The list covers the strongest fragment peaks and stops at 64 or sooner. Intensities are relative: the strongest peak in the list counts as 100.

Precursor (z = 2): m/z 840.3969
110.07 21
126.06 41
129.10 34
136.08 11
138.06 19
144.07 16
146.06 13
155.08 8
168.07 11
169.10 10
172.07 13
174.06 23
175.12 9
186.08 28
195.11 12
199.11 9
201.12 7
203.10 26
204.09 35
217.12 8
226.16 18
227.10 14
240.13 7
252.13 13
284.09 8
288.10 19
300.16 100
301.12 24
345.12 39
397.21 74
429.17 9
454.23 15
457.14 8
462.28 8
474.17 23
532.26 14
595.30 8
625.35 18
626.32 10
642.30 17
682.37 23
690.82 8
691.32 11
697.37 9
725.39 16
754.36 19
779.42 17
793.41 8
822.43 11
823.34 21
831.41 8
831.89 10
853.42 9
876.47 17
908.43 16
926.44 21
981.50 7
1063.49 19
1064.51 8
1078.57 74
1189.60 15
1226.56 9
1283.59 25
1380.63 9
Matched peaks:
- y2 +PS, 203.10
- y3 +P, 300.16
- y4 +P, 397.21
- y5 +G, 454.23
- y7 +HY, 754.36
- y8 +V, 853.42
- y10 +PK, 1078.57
- b1 +(+42.01)-M, 174.06
- b2 +N, 288.10
- b3 +G, 345.12
- b4 +E, 474.17
- b8, 926.44
- b9 +H, 1063.49
- b9^2, 532.26
- b10 +Y, 1226.56
- b11 +G, 1283.59
- b11^2, 642.30
- b12 +P, 1380.63
- b12^2, 690.82
- y11-17, 1189.60
- y11-17^2, 595.30
- b4-17, 457.14
- b8-18, 908.43
- a1, 146.06
- parent-17^2, 831.89
- internal GP, 155.08
- internal NG, 172.07
- internal PP, 195.11
- internal PK, 226.16
- internal GPP, 252.13
- internal NGE, 301.12
- internal NGEQ, 429.17
- internal PKVH, 462.28
- internal PKVHY, 625.35
- internal PKVHYG, 682.37
- immonium H, 110.07
- immonium Y, 136.08
- b12^2 13C, 691.32
Rank 1: (+42.01)-MNGEQPKVHYGPPPS (0.99)
Modifications: acetylation on the N-terminus
Elemental formula: C74H110N20O23S
Precursor mass error: +1.1 ppm
Explained intensity: 67%
Bonds covered: 12 of 14
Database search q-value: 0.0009
Source protein: Lipopolysaccharide-induced tumor necrosis factor-alpha factor homolog (LOC103519114, A0A1S3DI77)
Protein's organism: Diaphorina citri

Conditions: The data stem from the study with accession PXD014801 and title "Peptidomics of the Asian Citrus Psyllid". Source organism: Diaphorina citri. Proteolytic digestion was not part of the sample preparation. MS used: Orbitrap Fusion Lumos.